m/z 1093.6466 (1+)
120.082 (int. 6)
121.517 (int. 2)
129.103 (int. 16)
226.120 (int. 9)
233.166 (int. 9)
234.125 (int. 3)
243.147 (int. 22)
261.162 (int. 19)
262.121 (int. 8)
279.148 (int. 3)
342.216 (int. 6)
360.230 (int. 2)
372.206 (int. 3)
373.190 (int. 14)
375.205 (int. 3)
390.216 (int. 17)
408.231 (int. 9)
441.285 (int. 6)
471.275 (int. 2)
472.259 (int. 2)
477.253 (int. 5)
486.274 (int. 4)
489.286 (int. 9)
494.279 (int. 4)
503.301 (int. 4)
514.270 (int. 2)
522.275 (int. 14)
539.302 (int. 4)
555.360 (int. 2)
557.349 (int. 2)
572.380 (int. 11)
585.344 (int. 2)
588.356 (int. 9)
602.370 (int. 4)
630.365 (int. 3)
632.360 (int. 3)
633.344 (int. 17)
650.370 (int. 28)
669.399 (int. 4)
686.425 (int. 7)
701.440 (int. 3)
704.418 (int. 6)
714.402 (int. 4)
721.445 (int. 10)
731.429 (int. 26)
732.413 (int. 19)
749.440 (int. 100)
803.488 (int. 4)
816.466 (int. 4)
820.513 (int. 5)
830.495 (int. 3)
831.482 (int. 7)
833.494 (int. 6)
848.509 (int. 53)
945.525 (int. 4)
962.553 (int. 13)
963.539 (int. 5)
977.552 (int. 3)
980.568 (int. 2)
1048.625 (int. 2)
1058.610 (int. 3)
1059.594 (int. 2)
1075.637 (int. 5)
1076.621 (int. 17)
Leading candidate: FLFNKVVNL
Match confidence: very strong, 99%
Other candidates: none close
Mods: none
Precursor mass error: +5.6 ppm
Matched intensity: 80%
Cleavages seen: 7 of 8
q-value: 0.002
Protein's organism: Homo sapiens
Precursor neutral mass: 1092.639 Da
Residues whose order the peaks leave open: F1-L2
Peaks accounted for:
120.082 (int. 6) <F immonium>
121.517 (int. 2) <unassigned>
129.103 (int. 16) <unassigned>
226.120 (int. 9) <unassigned>
233.166 (int. 9) <a2>
234.125 (int. 3) <int(FN-CO)>
243.147 (int. 22) <int(NK)>
261.162 (int. 19) <b2>
262.121 (int. 8) <int(FN)>
279.148 (int. 3) <unassigned>
342.216 (int. 6) <int(NKV)>
360.230 (int. 2) <unassigned>
372.206 (int. 3) <unassigned>
373.190 (int. 14) <unassigned>
375.205 (int. 3) <int(LFN)>
390.216 (int. 17) <int(FNK)>
408.231 (int. 9) <b3>
441.285 (int. 6) <int(NKVV)>
471.275 (int. 2) <unassigned>
472.259 (int. 2) <unassigned>
477.253 (int. 5) <unassigned>
486.274 (int. 4) <unassigned>
489.286 (int. 9) <int(FNKV)>
494.279 (int. 4) <a4>
503.301 (int. 4) <int(LFNK)>
514.270 (int. 2) <unassigned>
522.275 (int. 14) <b4>
539.302 (int. 4) <unassigned>
555.360 (int. 2) <y5-NH3>
557.349 (int. 2) <unassigned>
572.380 (int. 11) <y5>
585.344 (int. 2) <unassigned>
588.356 (int. 9) <unassigned>
602.370 (int. 4) <unassigned>
630.365 (int. 3) <unassigned>
632.360 (int. 3) <b5-H2O>
633.344 (int. 17) <b5-NH3>
650.370 (int. 28) <b5>
669.399 (int. 4) <y6-NH3>
686.425 (int. 7) <y6>
701.440 (int. 3) <unassigned>
704.418 (int. 6) <unassigned>
714.402 (int. 4) <unassigned>
721.445 (int. 10) <a6>
731.429 (int. 26) <b6-H2O>
732.413 (int. 19) <b6-NH3>
749.440 (int. 100) <b6>
803.488 (int. 4) <unassigned>
816.466 (int. 4) <y7-NH3>
820.513 (int. 5) <a7>
830.495 (int. 3) <b7-H2O>
831.482 (int. 7) <b7-NH3>
833.494 (int. 6) <y7>
848.509 (int. 53) <b7>
945.525 (int. 4) <b8-NH3>
962.553 (int. 13) <b8>
963.539 (int. 5) <unassigned>
977.552 (int. 3) <unassigned>
980.568 (int. 2) <unassigned>
1048.625 (int. 2) <unassigned>
1058.610 (int. 3) <unassigned>
1059.594 (int. 2) <unassigned>
1075.637 (int. 5) <p-H2O>
1076.621 (int. 17) <p-NH3>

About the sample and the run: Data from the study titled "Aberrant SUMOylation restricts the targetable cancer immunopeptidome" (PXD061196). The sample is from Homo sapiens. Cells lysed in 1% CHAPS; HLA-A/B/C complexes immunopurified with W6/32 antibody, peptides eluted with 1% TFA, C18 desalted; nano-LC-MS/MS data-dependent acquisition on Orbitrap, unspecific Byonic search with netMHCpan binding assignment. The sample: strain: Karpas-1106P; material: cells (cell line); health: primary mediastinal large B-cell lymphoma; extract: HLA class-I bound peptides (W6/32 immunopurification). Proteolytic digestion was not part of the sample preparation. Fragment spectra were generated by HCD and measured on Q Exactive.